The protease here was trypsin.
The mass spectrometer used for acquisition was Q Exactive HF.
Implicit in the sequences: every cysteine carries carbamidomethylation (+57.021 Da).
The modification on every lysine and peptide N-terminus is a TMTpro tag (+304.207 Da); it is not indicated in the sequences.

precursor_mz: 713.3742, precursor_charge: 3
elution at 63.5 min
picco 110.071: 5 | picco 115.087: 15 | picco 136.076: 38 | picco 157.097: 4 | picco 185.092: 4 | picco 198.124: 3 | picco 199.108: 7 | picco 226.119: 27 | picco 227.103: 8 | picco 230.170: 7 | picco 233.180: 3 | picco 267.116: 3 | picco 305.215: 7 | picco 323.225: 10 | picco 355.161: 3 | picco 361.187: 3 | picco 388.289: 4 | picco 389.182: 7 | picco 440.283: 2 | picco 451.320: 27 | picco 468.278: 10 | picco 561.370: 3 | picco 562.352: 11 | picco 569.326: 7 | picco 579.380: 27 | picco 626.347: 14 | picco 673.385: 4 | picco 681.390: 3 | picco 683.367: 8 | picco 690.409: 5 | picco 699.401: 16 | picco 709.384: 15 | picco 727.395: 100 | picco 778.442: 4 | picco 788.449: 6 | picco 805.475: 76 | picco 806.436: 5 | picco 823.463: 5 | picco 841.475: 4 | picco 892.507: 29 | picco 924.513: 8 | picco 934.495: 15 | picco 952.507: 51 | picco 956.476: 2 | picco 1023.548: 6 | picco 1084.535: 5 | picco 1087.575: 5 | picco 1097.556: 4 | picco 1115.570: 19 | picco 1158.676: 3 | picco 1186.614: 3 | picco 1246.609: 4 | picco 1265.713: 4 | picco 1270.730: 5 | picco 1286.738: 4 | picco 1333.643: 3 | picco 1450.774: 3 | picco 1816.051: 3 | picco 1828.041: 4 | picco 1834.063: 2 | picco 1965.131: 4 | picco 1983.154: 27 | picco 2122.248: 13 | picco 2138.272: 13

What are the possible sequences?
- YTGTPQYMSPEQK (confidence 99%)

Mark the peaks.
136.076 = imm Y, 157.097 = internal-SP-28, 185.092 = internal-SP, 198.124 = internal-PQ-28, 199.108 = internal-TP, 226.119 = internal-PQ, 227.103 = internal-PE, 305.215 = intact tag, 355.161 = internal-PEQ, 389.182 = internal-PQY, 440.283 = a1, 451.320 = y1, 468.278 = b1, 561.370 = y2-18, 562.352 = y2-17, 569.326 = b2, 579.380 = y2, 626.347 = b3, 690.409 = y3-18, 699.401 = a4, 709.384 = b4-18, 727.395 = b4, 788.449 = y4-17, 805.475 = y4, 806.436 = b5-18, 892.507 = y5, 924.513 = a6, 934.495 = b6-18, 952.507 = b6, 1023.548 = y6, 1087.575 = a7, 1097.556 = b7-18, 1115.570 = b7, 1186.614 = y7, 1246.609 = b8, 1333.643 = b9

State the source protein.
Interferon-induced, double-stranded RNA-activated protein kinase (Eif2ak2, Q63184), residues 408 to 420.

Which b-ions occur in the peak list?
b1, b2, b3, b4, b6, b7, b8 and b9.

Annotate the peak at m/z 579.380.
The peak at m/z 579.380 is the ion y2, which here means the last 2 residues (QK), charge 1+.